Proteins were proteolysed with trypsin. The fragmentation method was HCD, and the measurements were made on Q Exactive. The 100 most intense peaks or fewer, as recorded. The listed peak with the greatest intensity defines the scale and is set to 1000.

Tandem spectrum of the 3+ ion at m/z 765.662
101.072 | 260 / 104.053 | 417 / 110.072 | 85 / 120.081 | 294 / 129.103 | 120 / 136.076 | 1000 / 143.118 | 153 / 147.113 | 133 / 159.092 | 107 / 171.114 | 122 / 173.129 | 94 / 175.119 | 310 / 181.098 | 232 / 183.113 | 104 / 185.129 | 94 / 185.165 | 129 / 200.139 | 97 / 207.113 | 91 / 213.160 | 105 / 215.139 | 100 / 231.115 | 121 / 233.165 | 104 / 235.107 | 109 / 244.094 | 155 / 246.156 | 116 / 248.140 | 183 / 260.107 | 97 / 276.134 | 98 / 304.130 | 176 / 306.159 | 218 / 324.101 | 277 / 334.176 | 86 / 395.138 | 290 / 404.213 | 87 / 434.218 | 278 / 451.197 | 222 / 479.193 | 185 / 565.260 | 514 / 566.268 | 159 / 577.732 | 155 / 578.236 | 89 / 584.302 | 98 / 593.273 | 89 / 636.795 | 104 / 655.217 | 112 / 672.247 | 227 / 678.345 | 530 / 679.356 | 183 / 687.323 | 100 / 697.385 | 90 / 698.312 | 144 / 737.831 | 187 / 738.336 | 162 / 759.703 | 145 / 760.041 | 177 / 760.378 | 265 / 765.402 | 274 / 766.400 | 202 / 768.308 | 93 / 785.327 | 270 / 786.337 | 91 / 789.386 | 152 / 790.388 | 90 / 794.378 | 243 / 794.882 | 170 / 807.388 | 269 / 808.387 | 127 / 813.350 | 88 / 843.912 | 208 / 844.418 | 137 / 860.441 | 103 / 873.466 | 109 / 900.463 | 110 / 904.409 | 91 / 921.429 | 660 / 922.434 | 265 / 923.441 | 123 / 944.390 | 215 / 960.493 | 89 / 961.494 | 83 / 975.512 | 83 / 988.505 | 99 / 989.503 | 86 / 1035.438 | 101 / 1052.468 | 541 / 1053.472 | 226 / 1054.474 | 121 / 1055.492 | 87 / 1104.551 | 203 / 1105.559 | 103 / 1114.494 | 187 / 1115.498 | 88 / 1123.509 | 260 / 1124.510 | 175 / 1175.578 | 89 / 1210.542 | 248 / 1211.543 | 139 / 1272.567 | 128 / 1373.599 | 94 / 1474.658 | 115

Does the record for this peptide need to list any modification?
Yes; carbamidomethylation on C2.

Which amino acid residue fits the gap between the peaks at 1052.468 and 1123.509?
With a residue mass of 71.037, alanine (A) matches the gap of 71.041.

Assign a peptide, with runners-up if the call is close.
YC[+57.0215]AYNIGDQSAMNELMQMR
Assignment confidence: 99%

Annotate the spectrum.
immonium Q	101.072
immonium M	104.053
immonium Y	136.076
int IG-CO	143.118
int IG	171.114
y1	175.119
int AY-CO	207.113
int AY	235.107
int DQ	244.094
int MQ	260.107
y2	306.159
b2	324.101
b3	395.138
y3	434.218
y4	565.260
y4 iso1	566.268
b5-NH3	655.217
b5	672.247
y5	678.345
b6-NH3	768.308
b6	785.327
b6 iso1	786.337
y6	807.388
y6 iso1	808.387
y7-NH3	904.409
y7	921.429
y7 iso1	922.434
y7 iso2	923.441
y8-NH3	1035.438
y8	1052.468
y8 iso1	1053.472
y8 iso2	1054.474
y9	1123.509
y9 iso1	1124.510
y10	1210.542
y10 iso1	1211.543

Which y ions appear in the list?
y1, y2, y3, y4, y5, y6, y7, y8, y9 and y10.

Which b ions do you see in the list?
b2, b3, b5 and b6.

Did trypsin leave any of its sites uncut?
It has none.